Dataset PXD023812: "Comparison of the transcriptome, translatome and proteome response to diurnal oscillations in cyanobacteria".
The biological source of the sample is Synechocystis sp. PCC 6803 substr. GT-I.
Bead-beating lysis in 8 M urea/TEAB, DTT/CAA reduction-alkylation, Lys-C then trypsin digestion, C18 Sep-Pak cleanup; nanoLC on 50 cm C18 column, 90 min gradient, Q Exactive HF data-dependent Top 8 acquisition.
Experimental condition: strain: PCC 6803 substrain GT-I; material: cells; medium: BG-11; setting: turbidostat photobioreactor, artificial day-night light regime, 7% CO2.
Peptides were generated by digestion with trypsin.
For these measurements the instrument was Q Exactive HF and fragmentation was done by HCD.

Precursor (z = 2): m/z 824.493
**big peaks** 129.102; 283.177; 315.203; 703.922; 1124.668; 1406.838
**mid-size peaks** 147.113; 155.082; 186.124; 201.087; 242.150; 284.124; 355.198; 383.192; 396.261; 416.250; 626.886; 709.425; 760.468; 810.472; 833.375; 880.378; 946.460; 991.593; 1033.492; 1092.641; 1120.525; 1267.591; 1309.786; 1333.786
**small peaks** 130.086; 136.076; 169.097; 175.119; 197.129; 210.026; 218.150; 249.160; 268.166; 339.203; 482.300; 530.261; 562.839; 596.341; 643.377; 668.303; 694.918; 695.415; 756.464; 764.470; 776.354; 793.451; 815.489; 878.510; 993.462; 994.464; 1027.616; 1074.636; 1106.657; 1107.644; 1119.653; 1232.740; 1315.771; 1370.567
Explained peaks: 147.113 -> y1 +K, 218.150 -> y2 +A, 315.203 -> y3 +P, 416.250 -> y4 +T, 643.377 -> y6 +NI, 756.464 -> y7 +L, 1027.616 -> y10 +GTL, 1124.668 -> y11 +P, 562.839 -> y11^2+, 626.886 -> y12^2+ +K, 1309.786 -> y13 +G, 1406.838 -> y14 +P, 703.922 -> y14^2+, 760.468 -> y15^2+ +L, 242.150 -> b3 +GAL, 339.203 -> b4 +P, 1119.653 -> b12, 1232.740 -> b13 +I, 1333.786 -> b14 +T, 129.102 -> y1-H2O, 130.086 -> y1-NH3, 1106.657 -> y11-H2O, 1107.644 -> y11-NH3, 694.918 -> y14-H2O^2+, 695.415 -> y14-NH3^2+, 1315.771 -> b14-H2O, 815.489 -> parent-H2O^2+, 155.082 -> internal PG, 169.097 -> internal PA, 186.124 -> internal GK, 268.166 -> internal LPG, 283.177 -> internal PGK, 396.261 -> internal LPGK, 482.300 -> internal PGTLL, 596.341 -> internal PGTLLN
Assignment: GALPGKPGTLLNITPAK
How sure: very high, 99%
Formula: C75H130N20O21; Calculated monoisotopic mass: 1646.9719 Da; Share of listed intensity explained: 75%; Bonds covered: 13 of 16; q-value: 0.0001; Protein: Large ribosomal subunit protein uL3 (rplC, P73320); Residues: 192-208; Taxon: Synechocystis sp.; Order taken from the database: G1-A2, G8-L10